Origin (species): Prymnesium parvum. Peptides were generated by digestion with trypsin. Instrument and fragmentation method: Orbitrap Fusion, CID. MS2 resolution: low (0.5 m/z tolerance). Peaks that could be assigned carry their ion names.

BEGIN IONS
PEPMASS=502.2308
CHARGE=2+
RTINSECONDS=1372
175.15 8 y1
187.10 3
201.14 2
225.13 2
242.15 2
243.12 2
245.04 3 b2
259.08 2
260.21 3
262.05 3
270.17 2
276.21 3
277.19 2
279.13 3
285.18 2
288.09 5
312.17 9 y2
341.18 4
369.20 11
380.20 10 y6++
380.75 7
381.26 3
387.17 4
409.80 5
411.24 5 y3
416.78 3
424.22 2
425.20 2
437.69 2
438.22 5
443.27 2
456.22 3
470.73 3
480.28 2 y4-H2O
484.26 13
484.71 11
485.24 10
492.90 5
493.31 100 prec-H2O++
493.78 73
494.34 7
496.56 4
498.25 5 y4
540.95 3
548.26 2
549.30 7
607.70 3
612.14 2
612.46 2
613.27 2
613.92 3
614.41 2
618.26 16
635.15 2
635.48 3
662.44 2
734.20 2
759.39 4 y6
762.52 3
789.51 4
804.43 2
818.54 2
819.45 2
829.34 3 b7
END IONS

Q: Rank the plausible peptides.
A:
  EDFNSVHR (near certain)

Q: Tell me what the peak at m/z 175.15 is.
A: The peak at m/z 175.15 is y1: the last residue (R), charge 1+.